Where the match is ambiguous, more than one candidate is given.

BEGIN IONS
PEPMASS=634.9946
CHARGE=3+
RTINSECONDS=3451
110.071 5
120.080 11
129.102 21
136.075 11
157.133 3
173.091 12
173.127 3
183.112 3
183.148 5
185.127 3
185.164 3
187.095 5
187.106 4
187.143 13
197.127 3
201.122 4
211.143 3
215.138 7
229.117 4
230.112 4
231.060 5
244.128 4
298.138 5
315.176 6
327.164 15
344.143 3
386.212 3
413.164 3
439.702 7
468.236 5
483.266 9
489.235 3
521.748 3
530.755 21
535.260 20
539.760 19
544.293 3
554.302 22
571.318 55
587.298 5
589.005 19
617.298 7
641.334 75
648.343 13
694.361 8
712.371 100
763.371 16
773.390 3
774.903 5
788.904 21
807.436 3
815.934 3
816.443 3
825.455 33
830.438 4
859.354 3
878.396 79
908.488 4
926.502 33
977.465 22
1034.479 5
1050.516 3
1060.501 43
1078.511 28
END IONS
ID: RSAGYLDDVTLASARPGPG
Est. probability: 99%
Modifications: none
Molecular formula: C81H131N25O28
Theoretical neutral mass: 1901.9595 Da
Precursor mass error: +1.3 ppm
Matched intensity: 79%
Protein: Laminin subunit gamma-1 (LAMC1, P11047)
Position in protein: 663-681
Organism: Homo sapiens
Measured neutral mass: 1901.962 Da
Order not shown by the fragments: R1-A3, G4-Y5, P18-G19
Identified fragments: immonium Y 136.08, int(LA-28) 157.13, y2 173.09, int(VT-28) 173.13, int(VT-18) 183.11, int(LA) 185.13, int(TL-28) 187.14, int(TL-18) 197.13, int(VT) 201.12, int(TL) 215.14, int(LD) 229.12, y3 230.11, int(DD) 231.06, b3 315.18, y4 327.16, int(LDD) 344.14, int(ASAR) 386.21, b8^2+ 439.70, y5 483.27, b9^2+ 489.24, b10-18^2+ 530.76, b5 535.26, b10^2+ 539.76, y6 554.30, b11-18^2+ 587.30, y7 641.33, b6 648.34, y8-18 694.36, y8 712.37, b7 763.37, b15^2+ 788.90, y9-18 807.44, y9 825.46, b8 878.40, y10-18 908.49, y10 926.50, b9 977.47, a10 1050.52, b10-18 1060.50, b10 1078.51

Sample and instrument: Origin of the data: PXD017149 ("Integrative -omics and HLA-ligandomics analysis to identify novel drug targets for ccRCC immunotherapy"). Sample origin: Homo sapiens. Recorded for this sample: material: tumor tissue; clinical group: clear cell renal cell carcinoma; extract: HLA class II peptides (Tü39 and L243 immunoprecipitation). Data were acquired on peptides that had not been treated with a protease. Fragmentation: HCD; instrument: LTQ Orbitrap.